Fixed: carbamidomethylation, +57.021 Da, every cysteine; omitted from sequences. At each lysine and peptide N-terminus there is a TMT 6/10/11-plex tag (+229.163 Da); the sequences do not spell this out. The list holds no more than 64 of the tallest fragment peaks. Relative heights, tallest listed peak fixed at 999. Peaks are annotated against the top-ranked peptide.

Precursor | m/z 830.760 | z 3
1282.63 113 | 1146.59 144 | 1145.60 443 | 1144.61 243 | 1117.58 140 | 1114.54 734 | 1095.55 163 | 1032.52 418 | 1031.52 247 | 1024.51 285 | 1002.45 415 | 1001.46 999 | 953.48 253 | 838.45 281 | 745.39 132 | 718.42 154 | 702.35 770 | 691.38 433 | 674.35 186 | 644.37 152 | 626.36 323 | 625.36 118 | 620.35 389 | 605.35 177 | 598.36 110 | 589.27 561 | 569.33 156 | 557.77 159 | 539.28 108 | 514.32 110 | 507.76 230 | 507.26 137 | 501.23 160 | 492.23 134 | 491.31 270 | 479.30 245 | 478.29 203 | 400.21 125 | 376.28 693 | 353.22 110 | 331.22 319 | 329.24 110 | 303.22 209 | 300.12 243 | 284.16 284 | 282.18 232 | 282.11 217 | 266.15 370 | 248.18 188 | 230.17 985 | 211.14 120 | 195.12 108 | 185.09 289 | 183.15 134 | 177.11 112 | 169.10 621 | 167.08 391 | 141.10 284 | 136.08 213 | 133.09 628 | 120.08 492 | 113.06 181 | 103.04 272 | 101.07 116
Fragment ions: 376.28 y1; 491.31 y2; 620.35 y3; 691.38 y4; 838.45 y5; 953.48 y6; 1024.51 y7; 1095.55 y8; 589.27 b3; 702.35 b4; 1001.46 b7; 1114.54 b8; 1282.63 b10; 674.35 y4-NH3; 539.28 y8-H2O(2+); 331.22 a1; 282.11 internal-PSD-H2O; 282.18 internal-LPA; 300.12 internal-PSD; 353.22 internal-PALA; 120.08 immonium F; 230.17 tag ion
Top candidate: EDDLPSDLPALAADFAEDK
Assignment confidence: firm, 99%
Mods: only the fixed ones; Formula: C104[13C]8H174N22[15N]2O39; Monoisotopic mass: 2489.2579 Da; Share of listed intensity explained: 48%; Bonds covered: 13 of 18; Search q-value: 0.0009; Organism: Equus caballus

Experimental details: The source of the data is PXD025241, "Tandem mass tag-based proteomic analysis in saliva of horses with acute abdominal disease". The sample was taken from Equus caballus. Recorded for this sample: material: saliva; mixed conditions: acute abdominal disease and healthy horses with pooled internal standard. Digest: trypsin. Run on Q Exactive Plus.